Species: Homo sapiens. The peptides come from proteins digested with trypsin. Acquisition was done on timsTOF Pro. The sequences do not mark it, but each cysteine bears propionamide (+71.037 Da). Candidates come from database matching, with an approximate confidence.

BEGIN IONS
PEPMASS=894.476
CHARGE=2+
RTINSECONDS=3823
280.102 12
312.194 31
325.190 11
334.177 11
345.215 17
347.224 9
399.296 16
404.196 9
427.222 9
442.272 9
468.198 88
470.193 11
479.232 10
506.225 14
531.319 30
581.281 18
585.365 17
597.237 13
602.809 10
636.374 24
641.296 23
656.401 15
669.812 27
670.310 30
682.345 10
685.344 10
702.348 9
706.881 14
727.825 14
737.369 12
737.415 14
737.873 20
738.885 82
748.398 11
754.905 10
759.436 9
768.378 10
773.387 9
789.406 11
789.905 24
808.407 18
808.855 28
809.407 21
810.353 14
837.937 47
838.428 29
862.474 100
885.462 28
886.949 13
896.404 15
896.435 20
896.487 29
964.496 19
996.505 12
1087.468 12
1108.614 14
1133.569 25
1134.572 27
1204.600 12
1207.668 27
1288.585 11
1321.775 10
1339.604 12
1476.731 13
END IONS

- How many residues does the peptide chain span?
  16 amino acid residues.

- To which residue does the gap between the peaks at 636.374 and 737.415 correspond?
  The residue mass of threonine (T) is 101.048, which matches the gap of 101.041.

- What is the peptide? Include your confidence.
  IPTPLNTSGVQVICM(ox)K (0.99)

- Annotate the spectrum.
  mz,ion
468.198,y3
581.281,y4
808.407,y6
964.496,y8
1476.731,y13
738.885,y13++
789.406,y14++
837.937,y15++
312.194,b3
636.374,b6
737.415,b7
1108.614,b11
1207.668,b12
404.196,y3-CH4SO
1134.572,y10-H2O
706.881,y13-CH4SO++
862.474,p-CH4SO++
885.462,p-H2O++
325.190,internal PLN